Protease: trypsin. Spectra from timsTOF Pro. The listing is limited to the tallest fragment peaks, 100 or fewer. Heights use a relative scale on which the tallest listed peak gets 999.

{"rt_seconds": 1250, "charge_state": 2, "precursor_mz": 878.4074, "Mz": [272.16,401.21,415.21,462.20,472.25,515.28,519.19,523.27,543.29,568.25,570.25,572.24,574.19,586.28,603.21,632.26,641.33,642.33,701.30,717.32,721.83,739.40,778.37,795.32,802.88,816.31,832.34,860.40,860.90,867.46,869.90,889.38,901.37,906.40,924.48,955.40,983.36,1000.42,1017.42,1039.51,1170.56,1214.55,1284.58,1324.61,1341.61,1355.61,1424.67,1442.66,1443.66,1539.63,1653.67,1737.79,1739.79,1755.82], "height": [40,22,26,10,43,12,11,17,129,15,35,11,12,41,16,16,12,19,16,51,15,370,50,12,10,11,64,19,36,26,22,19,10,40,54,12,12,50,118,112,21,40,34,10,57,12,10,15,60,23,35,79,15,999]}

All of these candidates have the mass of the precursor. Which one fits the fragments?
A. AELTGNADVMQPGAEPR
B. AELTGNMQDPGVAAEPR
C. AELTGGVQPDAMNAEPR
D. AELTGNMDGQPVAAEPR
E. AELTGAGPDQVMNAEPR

The answer is AELTGNMDGQPVAAEPR, option D.

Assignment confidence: almost certain, 99%
Matched peaks: internal LTG 272.16, y3 401.21, y4 472.25, y5 543.29, b6 586.28, b7 717.32, y14^2+ 721.83, y7 739.40, y15^2+ 778.37, b8 832.34, y8 867.46, precursor-NH3^2+ 869.90, b9 889.38, y9 924.48, b10 1017.42, y10 1039.51, y11 1170.56, b13 1284.58, y13-NH3 1324.61, y13 1341.61, b14 1355.61, y14-H2O 1424.67, y14 1442.66, precursor 1755.82